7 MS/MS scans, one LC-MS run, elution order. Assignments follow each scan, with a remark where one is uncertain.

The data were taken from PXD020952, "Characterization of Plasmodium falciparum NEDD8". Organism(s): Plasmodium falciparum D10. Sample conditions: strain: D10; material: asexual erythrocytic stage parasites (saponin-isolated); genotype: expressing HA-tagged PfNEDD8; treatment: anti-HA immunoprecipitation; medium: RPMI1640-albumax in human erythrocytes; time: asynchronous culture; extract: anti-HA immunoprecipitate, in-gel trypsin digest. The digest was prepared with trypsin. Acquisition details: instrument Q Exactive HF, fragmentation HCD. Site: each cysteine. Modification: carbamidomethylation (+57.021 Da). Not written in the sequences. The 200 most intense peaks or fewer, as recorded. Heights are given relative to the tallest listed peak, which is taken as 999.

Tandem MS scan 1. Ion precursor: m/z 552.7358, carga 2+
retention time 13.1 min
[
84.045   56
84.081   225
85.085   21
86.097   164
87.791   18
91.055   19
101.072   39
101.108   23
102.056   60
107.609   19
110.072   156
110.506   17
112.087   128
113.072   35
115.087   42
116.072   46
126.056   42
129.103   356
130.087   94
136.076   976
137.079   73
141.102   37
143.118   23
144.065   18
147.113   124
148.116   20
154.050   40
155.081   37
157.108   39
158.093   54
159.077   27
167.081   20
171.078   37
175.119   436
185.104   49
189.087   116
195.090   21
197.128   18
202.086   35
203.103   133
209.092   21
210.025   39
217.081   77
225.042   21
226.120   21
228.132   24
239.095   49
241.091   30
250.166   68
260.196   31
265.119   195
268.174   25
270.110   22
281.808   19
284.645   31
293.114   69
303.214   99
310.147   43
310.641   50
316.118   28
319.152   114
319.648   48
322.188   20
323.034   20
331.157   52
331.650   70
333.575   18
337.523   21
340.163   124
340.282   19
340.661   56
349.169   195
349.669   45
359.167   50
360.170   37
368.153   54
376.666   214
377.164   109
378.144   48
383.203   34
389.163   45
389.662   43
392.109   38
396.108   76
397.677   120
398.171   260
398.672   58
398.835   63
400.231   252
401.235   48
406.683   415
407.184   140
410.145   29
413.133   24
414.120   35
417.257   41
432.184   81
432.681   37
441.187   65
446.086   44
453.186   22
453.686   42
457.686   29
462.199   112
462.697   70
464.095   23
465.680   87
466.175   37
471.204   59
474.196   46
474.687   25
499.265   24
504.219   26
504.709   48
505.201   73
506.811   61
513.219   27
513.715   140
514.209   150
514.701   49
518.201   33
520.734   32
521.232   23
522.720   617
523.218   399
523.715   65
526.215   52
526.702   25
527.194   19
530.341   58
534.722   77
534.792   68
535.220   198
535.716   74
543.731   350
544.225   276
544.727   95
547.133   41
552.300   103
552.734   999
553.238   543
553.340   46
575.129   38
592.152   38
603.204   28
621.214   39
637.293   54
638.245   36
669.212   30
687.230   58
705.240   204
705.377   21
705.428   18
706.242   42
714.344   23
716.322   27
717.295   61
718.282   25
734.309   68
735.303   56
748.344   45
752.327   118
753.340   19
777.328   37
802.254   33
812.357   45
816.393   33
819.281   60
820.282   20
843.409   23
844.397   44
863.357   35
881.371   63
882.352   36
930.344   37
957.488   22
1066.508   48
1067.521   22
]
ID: YEDEINKR, carrying a calcium ion in place of two protons (+37.947 Da) at an undetermined site (high)
Measured neutral mass: 1103.457 Da
Peak identities: immonium E-H2O = 84.05, immonium K-NH3 = 84.08, immonium K-NH3 isotope = 85.09, immonium L/I = 86.10, immonium K = 101.11, immonium E = 102.06, immonium R-NH3 = 112.09, immonium Y = 136.08, immonium Y isotope = 137.08, y1-H2O = 157.11, y1-NH3 = 158.09, y1 = 175.12, a2 = 265.12, b2 = 293.11, y2 = 303.21, internal-D(+37.95)EI = 396.11, y6-H2O 2+ = 397.68, y6-NH3 2+ = 398.17, y6-NH3 2+ isotope = 398.67, y3-NH3 = 400.23, y3-NH3 isotope = 401.24, y6 2+ = 406.68, y6 2+ isotope = 407.18, y3 = 417.26, b3 = 446.09, y7-H2O 2+ = 462.20, y7-H2O 2+ isotope = 462.70, b7 2+ = 465.68, y7 2+ = 471.20, y4 = 530.34, precursor-H2O 2+ = 543.73, precursor-NH3 2+ = 544.23, precursor-NH3 2+ isotope = 544.73, a4 = 547.13, precursor 2+ = 552.73, precursor 2+ isotope = 553.24, b4 = 575.13, b6 = 802.25, y6 = 812.36, b7 = 930.34

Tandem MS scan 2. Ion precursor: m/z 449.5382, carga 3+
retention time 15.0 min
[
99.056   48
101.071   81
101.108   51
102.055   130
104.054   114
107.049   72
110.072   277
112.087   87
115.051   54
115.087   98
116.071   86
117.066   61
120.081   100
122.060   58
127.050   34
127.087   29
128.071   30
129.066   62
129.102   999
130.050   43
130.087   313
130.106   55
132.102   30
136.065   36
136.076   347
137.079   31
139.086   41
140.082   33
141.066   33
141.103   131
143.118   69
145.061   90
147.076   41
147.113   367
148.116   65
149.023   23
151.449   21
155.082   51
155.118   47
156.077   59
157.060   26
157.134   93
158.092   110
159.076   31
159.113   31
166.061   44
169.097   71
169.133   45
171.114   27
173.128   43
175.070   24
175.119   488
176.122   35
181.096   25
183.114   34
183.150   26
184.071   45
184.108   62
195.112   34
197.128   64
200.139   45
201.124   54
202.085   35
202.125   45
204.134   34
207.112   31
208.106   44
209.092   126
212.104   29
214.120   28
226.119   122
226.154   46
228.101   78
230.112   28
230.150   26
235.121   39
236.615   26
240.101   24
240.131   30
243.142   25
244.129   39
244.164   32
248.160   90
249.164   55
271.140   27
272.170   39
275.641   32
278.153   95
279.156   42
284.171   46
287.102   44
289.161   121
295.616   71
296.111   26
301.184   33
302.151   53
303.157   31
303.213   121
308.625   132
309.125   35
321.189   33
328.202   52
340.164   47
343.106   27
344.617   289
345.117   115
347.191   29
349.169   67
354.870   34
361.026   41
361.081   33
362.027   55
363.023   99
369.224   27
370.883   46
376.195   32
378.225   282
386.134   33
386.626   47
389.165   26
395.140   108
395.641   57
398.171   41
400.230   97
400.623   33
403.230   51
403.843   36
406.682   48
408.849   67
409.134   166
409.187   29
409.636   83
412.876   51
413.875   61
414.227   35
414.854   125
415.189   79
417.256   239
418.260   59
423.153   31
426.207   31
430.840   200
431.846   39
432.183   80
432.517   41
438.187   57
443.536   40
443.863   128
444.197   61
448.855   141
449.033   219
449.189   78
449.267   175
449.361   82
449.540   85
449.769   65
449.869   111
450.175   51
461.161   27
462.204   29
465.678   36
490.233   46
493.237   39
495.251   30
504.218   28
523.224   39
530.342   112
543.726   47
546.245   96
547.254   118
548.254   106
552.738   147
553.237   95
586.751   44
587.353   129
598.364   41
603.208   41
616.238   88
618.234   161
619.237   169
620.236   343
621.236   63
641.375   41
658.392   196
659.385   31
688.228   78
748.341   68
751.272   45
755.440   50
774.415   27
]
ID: NKYEDEINKR, carrying a calcium ion in place of two protons (+37.947 Da) at an undetermined site (high)
Measured neutral mass: 1345.593 Da
Peak identities: immonium K = 101.11, immonium E = 102.06, immonium R-NH3 = 112.09, immonium Y = 136.08, immonium Y isotope = 137.08, y1-NH3 = 158.09, y1 = 175.12, y1 isotope = 176.12, b2-NH3 = 226.12, b2 = 243.14, b4 2+ = 287.10, y2 = 303.21, y5-H2O 2+ = 321.19, b5 2+ = 344.62, b5 2+ isotope = 345.12, y3-NH3 = 400.23, b6-NH3 2+ = 400.62, b6 2+ = 409.13, b6 2+ isotope = 409.64, y3 = 417.26, y3 isotope = 418.26, precursor-H2O 3+ = 443.54, precursor-NH3 3+ = 443.86, precursor-NH3 3+ isotope = 444.20, precursor 3+ = 449.54, y7-H2O 2+ = 462.20, b7 2+ = 465.68, y4 = 530.34, y8-H2O 2+ = 543.73, y8 2+ = 552.74, y8 2+ isotope = 553.24, b9 2+ = 586.75, y5-H2O = 641.38, y5 = 659.39, b5 = 688.23, y6 = 774.42

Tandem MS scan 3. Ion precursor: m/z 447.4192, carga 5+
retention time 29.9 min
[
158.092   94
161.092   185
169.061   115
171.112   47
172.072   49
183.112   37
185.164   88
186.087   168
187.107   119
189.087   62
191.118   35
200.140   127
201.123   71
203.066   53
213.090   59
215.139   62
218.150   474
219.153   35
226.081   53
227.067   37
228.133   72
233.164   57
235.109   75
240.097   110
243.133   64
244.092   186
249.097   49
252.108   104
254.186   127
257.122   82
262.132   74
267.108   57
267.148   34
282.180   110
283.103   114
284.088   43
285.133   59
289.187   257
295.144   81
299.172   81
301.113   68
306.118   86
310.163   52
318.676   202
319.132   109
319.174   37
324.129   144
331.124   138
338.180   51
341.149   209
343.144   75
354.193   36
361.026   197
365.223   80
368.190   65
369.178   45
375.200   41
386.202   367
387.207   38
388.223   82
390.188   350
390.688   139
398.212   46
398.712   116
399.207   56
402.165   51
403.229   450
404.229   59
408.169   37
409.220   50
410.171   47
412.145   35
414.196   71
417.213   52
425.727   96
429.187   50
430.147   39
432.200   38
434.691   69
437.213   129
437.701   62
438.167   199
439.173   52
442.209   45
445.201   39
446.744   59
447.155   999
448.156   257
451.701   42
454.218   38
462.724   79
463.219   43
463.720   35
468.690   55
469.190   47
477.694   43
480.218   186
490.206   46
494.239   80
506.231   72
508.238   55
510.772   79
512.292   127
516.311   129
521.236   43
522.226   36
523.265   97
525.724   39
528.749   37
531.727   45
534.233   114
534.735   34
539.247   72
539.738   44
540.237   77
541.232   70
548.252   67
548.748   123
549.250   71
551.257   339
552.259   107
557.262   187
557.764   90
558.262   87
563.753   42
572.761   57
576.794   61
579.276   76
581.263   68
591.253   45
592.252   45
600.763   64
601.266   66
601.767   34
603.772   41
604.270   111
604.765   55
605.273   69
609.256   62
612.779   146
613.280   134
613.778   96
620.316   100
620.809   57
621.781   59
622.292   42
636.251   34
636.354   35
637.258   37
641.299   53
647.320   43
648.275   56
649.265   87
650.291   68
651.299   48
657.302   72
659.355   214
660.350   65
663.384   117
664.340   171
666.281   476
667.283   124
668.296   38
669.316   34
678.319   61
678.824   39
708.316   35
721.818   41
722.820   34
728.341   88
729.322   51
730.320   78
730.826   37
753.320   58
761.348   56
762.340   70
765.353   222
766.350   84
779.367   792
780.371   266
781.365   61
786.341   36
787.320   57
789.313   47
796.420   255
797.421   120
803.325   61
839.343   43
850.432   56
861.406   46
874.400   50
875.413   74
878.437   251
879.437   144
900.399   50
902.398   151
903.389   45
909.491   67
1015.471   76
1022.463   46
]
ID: LGEHNIDVLEGNEQFINAAK + a sodium ion in place of a proton (+21.982 Da) (site open) (high)
Measured neutral mass: 2232.060 Da
Peak identities: b2 = 171.11, y2-H2O = 200.14, y2-NH3 = 201.12, y2 = 218.15, y2 isotope = 219.15, internal-NAA = 257.12, internal-GNE-H2O = 283.10, y3 = 289.19, internal-INA = 299.17, internal-GNE = 301.11, internal-GEH-H2O = 306.12, internal-GEH = 324.13, internal-FIN = 375.20, y4-NH3 = 386.20, y4-NH3 isotope = 387.21, b7 2+ = 390.19, b7 2+ isotope = 390.69, y4 = 403.23, y4 isotope = 404.23, a4 = 409.22, b4 = 437.21, internal-HNID = 480.22, y5 = 516.31, a5 = 523.27, b5-NH3 = 534.23, b5 = 551.26, b5 isotope = 552.26, y11-H2O 2+ = 612.78, y11-H2O 2+ isotope = 613.28, y11-H2O 2+ 2nd isotope = 613.78, y11 2+ = 621.78, b6-NH3 = 647.32, b12 2+ = 657.30, y6 = 663.38, b6 = 664.34, b7-H2O = 761.35, b7-NH3 = 762.34, b7 = 779.37, b7 isotope = 780.37, b8-NH3 = 861.41, b8 = 878.44, b8 isotope = 879.44

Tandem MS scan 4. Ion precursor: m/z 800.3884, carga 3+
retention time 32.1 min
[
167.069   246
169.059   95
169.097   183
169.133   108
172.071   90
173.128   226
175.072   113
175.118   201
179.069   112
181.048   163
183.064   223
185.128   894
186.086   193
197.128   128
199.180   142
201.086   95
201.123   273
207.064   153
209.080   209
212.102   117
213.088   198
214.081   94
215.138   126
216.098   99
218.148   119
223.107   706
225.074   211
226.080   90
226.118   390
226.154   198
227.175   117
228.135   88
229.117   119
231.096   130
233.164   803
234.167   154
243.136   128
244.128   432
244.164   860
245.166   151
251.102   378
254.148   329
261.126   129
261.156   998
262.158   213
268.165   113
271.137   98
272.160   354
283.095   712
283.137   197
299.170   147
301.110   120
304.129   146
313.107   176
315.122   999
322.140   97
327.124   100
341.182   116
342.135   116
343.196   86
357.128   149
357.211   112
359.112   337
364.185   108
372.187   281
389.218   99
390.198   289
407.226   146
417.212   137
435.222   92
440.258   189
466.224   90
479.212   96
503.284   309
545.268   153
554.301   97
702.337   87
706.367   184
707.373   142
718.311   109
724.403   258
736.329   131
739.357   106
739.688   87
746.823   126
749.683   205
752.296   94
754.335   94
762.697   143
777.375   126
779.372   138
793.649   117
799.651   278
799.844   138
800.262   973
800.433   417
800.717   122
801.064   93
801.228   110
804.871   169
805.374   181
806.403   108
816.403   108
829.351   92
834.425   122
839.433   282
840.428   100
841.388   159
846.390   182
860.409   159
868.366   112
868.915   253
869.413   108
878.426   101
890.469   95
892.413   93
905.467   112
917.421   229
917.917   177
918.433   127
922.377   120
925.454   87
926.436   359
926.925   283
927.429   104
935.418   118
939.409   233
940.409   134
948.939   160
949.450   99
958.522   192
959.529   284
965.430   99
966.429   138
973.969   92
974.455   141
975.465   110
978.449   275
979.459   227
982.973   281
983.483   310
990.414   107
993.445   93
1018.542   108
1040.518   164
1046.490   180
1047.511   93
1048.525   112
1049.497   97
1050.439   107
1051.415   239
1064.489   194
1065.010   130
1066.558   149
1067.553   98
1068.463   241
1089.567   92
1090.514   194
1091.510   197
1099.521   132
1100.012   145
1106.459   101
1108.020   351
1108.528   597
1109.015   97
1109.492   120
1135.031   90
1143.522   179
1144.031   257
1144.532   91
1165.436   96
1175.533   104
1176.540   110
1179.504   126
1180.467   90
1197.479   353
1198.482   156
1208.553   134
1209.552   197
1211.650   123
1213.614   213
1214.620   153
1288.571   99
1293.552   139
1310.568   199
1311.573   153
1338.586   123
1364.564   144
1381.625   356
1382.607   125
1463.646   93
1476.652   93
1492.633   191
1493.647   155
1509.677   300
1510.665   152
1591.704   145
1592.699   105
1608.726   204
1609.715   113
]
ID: no peptide assigned
Measured neutral mass: 2398.143 Da

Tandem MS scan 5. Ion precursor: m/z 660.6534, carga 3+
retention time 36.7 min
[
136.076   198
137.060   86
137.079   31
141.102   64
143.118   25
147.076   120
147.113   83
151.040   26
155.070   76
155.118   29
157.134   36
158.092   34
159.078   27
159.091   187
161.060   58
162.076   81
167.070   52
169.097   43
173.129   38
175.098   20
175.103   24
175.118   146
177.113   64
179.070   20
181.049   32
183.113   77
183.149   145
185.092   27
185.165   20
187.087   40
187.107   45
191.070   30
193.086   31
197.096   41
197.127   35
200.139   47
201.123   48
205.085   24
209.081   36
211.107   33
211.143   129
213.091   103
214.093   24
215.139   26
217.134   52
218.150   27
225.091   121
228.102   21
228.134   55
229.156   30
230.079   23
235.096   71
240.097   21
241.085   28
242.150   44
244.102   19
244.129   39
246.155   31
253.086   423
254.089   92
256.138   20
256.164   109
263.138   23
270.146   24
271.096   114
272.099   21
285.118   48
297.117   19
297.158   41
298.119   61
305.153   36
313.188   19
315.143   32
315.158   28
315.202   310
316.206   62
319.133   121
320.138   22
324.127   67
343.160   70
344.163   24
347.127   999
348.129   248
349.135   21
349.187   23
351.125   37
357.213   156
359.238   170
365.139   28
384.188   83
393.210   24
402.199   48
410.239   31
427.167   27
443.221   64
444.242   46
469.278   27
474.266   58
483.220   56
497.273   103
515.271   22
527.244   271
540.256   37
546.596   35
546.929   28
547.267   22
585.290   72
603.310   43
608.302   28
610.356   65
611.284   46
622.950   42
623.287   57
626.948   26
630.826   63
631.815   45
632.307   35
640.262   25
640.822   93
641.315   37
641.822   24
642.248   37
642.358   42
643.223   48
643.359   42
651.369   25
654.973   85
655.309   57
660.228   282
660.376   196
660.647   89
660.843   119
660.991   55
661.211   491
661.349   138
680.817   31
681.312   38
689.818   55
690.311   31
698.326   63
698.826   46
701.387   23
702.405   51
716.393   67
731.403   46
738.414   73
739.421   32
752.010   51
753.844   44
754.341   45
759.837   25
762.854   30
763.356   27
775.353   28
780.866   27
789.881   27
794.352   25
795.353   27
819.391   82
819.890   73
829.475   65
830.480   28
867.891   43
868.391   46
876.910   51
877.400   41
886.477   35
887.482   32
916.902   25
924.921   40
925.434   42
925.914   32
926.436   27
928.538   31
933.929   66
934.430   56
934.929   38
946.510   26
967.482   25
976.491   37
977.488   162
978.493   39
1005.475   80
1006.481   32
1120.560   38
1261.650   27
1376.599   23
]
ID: LNDLEDALQQAKEDLAR with a potassium ion in place of a proton (+37.956 Da) (unlocalised) (high)
Measured neutral mass: 1978.938 Da
Peak identities: y1-NH3 = 158.09, y1 = 175.12, a2 = 200.14, b2-NH3 = 211.11, b2 = 228.13, y2 = 246.16, b3 = 343.16, b3 isotope = 344.16, y3 = 359.24, y7-NH3 2+ = 393.21, y4 = 474.27, y14 3+ = 546.60, y14 3+ isotope = 546.93, y14 3+ 2nd isotope = 547.27, b5 = 585.29, y5 = 603.31, precursor-NH3 3+ = 654.97, precursor-NH3 3+ isotope = 655.31, precursor 3+ = 660.65, b12-NH3 2+ = 680.82, b12-NH3 2+ isotope = 681.31, y12-NH3 2+ = 689.82, y12 2+ = 698.33, y12 2+ isotope = 698.83, y6 = 731.40, b13 2+ = 753.84, y13-NH3 2+ = 754.34, y13 2+ = 762.85, y13 2+ isotope = 763.36, y14 2+ = 819.39, y14 2+ isotope = 819.89, b15 2+ = 867.89, b15 2+ isotope = 868.39, y15 2+ = 876.91, y16-H2O 2+ = 924.92, y16 2+ = 933.93, y16 2+ isotope = 934.43, y16 2+ 2nd isotope = 934.93

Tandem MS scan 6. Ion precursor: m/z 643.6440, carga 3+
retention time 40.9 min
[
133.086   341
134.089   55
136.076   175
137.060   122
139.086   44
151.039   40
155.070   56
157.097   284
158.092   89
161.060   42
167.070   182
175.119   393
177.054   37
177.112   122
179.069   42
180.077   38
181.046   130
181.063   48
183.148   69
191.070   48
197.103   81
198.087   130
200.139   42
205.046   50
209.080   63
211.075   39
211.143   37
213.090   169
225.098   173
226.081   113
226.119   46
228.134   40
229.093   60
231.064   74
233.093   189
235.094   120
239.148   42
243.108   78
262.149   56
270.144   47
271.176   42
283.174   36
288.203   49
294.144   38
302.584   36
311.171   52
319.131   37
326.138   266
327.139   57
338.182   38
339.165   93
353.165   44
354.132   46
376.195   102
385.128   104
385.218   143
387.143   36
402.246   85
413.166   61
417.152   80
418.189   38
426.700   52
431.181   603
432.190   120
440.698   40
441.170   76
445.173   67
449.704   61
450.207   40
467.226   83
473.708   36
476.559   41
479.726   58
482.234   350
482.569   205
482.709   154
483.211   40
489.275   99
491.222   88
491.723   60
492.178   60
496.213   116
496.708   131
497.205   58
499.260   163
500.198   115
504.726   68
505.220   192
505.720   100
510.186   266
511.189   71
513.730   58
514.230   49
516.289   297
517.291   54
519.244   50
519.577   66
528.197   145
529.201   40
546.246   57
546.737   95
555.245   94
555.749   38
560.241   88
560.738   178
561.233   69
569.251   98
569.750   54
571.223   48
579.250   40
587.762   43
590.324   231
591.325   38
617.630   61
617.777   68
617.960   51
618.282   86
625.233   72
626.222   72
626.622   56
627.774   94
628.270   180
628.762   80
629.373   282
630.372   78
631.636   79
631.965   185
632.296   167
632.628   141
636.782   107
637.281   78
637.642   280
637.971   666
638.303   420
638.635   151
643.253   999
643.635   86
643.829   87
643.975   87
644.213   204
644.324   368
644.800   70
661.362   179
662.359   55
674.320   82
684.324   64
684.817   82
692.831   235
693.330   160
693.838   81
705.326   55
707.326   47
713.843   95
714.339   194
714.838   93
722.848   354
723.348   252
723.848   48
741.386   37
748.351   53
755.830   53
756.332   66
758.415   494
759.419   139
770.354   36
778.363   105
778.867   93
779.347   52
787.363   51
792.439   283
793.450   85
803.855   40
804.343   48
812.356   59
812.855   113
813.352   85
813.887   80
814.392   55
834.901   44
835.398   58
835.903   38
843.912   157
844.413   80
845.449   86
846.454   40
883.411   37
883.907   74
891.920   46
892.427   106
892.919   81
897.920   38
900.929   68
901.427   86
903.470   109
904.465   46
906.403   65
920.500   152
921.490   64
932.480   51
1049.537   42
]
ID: QNLEPLFEQYINNLR, carrying a calcium ion in place of two protons (+37.947 Da) at an undetermined site (high)
Measured neutral mass: 1927.910 Da
Peak identities: immonium Y = 136.08, y1-NH3 = 158.09, y1 = 175.12, b2-H2O = 225.10, b2-NH3 = 226.08, b2 = 243.11, y2-NH3 = 271.18, y2 = 288.20, b3-H2O = 338.18, b3-NH3 = 339.17, y3-NH3 = 385.22, y3 = 402.25, b4-H2O = 467.23, y4-NH3 = 499.26, y4 = 516.29, y4 isotope = 517.29, y9 2+ = 617.78, y9 2+ isotope = 618.28, y5 = 629.37, y5 isotope = 630.37, precursor-H2O 3+ = 637.64, precursor-NH3 3+ = 637.97, precursor-NH3 3+ isotope = 638.30, precursor-NH3 3+ 2nd isotope = 638.64, y10 2+ = 674.32, y11-H2O 2+ = 713.84, y11-NH3 2+ = 714.34, y11-NH3 2+ isotope = 714.84, y11 2+ = 722.85, y11 2+ isotope = 723.35, y11 2+ 2nd isotope = 723.85, y12-H2O 2+ = 778.36, y12-H2O 2+ isotope = 778.87, y12 2+ = 787.36, y6 = 792.44, y13-H2O 2+ = 834.90, y13-NH3 2+ = 835.40, y13-NH3 2+ isotope = 835.90, y13 2+ = 843.91, y13 2+ isotope = 844.41, y14-H2O 2+ = 891.92, y14-NH3 2+ = 892.43, y14 2+ = 900.93, y14 2+ isotope = 901.43, y7-NH3 = 903.47, y7 = 920.50

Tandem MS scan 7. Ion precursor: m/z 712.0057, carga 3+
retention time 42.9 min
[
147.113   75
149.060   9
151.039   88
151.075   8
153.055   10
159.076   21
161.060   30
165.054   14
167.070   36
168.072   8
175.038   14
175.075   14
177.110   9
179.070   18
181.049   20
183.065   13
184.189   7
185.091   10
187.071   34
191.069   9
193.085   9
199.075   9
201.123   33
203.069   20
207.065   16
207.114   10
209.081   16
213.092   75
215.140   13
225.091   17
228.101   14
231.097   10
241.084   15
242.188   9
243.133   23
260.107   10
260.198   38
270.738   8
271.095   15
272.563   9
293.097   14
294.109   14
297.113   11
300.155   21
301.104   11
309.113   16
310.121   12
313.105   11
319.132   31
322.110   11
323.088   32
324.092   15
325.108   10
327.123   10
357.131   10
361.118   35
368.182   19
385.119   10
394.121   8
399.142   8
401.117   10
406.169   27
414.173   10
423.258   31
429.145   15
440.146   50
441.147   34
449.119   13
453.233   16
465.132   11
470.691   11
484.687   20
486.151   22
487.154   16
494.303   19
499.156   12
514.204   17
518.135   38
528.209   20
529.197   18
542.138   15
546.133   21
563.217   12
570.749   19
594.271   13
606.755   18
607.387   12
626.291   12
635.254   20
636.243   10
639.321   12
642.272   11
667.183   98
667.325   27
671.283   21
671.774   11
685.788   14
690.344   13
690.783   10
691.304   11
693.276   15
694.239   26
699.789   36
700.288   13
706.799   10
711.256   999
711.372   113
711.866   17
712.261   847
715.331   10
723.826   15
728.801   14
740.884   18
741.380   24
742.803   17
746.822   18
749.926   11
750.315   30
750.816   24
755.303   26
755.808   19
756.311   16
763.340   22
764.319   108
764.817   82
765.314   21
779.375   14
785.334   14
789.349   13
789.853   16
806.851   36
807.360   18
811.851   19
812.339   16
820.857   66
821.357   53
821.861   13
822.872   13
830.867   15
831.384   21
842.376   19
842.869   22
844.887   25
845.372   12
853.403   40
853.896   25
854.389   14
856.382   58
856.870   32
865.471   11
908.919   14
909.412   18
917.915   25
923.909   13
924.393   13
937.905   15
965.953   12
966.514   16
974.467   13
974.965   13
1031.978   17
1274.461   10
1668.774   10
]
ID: ADLEMQIESLTEELAYLK + a potassium ion in place of a proton (+37.956 Da) (site open) (high)
Measured neutral mass: 2132.995 Da
Peak identities: y1 = 147.11, a2 = 159.08, b2 = 187.07, y2-H2O = 242.19, y2 = 260.20, b3 = 300.16, y3 = 423.26, y4 = 494.30, y5 = 607.39, y11 2+ = 667.33, b6-NH3 = 671.28, y13-NH3 2+ = 779.38, y14-NH3 2+ = 844.89, y14 2+ = 853.40, y7 = 865.47, y15-H2O 2+ = 908.92, y15-NH3 2+ = 909.41, y15 2+ = 917.92, y16-NH3 2+ = 965.95, y8 = 966.51, y16 2+ = 974.47, y16 2+ isotope = 974.97, y17 2+ = 1031.98